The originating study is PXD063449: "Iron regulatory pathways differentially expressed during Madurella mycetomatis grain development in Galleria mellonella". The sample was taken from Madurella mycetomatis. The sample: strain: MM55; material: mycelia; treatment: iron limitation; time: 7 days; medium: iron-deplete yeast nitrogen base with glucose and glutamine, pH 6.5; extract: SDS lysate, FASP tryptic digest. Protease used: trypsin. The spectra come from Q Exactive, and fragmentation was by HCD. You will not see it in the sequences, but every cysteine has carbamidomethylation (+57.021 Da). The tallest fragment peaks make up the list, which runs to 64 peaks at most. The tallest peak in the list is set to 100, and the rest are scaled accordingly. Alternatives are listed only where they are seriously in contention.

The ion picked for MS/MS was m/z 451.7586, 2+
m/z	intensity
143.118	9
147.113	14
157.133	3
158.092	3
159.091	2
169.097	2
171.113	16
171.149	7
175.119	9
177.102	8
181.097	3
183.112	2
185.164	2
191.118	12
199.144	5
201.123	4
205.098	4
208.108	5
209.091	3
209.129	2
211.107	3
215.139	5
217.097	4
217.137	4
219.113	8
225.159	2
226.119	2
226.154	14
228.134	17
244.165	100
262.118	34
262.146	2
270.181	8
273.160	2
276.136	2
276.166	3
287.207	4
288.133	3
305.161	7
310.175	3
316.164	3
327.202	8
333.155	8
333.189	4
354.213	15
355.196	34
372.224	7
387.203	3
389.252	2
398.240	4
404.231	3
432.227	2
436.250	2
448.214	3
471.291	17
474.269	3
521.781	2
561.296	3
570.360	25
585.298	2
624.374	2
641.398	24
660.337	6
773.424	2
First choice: GGFAVVQPK - high
Chemical formula: C42H67N11O11
Calculated mass: 901.5022 Da
Cleavages seen: 6 of 8
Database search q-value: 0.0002
Neutral mass: 901.503 Da
Assignments:
147.113 → y1
244.165 → y2
372.224 → y3
471.291 → y4
570.360 → y5
641.398 → y6
262.118 → b3
333.155 → b4
432.227 → b5
226.154 → y2-H2O
354.213 → y3-H2O
355.196 → y3-NH3
624.374 → y6-NH3
305.161 → a4
404.231 → a5
143.118 → int. AV-CO
171.113 → int. AV
171.149 → int. VV-CO
177.102 → int. GF-CO
191.118 → int. FA-CO
199.144 → int. VV
205.098 → int. GF
219.113 → int. FA
226.119 → int. QP
228.134 → int. VQ
270.181 → int. AVV
276.136 → int. GFA
327.202 → int. VVQ
398.240 → int. AVVQ